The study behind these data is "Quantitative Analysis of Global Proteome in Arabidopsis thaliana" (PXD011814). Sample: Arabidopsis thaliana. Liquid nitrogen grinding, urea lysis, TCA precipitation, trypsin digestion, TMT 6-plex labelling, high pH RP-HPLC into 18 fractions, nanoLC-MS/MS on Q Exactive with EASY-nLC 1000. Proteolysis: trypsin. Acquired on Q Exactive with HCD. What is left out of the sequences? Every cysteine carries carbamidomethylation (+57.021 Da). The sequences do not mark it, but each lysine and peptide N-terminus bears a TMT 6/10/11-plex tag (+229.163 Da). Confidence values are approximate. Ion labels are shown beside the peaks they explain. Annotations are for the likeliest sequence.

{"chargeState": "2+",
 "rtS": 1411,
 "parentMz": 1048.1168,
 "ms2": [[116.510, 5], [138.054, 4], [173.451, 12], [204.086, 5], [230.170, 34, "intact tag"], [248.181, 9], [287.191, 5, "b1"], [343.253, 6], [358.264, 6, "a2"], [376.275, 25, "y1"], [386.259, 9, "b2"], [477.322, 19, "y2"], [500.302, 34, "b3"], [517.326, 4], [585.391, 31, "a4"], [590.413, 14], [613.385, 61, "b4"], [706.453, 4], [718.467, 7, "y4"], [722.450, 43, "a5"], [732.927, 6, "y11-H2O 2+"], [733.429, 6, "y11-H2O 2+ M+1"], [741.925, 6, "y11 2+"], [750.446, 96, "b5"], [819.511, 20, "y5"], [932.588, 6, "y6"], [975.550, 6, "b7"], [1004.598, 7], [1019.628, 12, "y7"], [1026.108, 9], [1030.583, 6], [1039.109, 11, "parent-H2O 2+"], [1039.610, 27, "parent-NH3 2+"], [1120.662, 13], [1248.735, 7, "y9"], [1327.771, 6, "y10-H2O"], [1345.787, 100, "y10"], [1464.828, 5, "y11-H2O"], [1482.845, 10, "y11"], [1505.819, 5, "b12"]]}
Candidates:
* GVNLHPQTSLTQLTK | 99%
Calculated mass: 2094.2203 Da; Share of listed intensity explained: 86%; Precursor neutral mass: 2094.219 Da